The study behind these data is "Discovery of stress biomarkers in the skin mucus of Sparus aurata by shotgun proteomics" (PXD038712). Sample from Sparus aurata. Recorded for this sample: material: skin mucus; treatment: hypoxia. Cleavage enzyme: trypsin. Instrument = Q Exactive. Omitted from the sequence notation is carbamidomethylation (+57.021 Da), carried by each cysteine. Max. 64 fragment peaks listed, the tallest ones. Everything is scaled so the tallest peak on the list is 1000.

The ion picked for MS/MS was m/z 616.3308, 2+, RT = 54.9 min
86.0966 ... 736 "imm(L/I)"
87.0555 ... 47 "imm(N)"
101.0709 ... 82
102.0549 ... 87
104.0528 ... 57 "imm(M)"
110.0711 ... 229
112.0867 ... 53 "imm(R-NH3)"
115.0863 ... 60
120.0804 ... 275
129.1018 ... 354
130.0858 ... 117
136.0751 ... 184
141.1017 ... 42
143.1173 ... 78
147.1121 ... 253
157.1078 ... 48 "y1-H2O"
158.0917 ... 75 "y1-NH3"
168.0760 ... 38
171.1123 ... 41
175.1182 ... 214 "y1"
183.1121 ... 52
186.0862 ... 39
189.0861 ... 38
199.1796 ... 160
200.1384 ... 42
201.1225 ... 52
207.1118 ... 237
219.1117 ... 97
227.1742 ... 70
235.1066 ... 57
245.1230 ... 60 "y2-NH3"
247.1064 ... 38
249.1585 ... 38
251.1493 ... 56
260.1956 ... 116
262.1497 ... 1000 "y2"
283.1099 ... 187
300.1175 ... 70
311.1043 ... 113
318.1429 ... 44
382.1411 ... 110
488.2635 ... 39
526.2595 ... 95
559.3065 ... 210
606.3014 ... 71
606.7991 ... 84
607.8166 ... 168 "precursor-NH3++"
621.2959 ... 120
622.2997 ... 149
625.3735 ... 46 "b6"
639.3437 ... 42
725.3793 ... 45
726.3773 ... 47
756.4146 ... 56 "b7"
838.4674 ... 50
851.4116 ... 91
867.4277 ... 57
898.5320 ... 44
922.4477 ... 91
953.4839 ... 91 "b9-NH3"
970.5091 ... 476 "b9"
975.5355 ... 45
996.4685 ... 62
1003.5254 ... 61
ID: RGLAINMVDSR
Match probability: 0.90
Modified residues: none
Molecular formula: C50H90N18O16S
Calculated monoisotopic mass: 1230.6503 Da
Error: -2.6 ppm
Share of listed intensity explained: 39%
Cleavages seen: 4 of 10
Protein match: RNA helicase (DDX19B, A0A671WUS6)
Organism: Sparus aurata
Measured neutral mass: 1230.647 Da
Further peaks fit a co-eluting peptide: M(+15.99)YAYEPSDIK [z=2] - y1 147.1121, y2 260.1956, b2 311.1043, b3 382.1411, y5 559.3065, y7 851.4116, y8 922.4477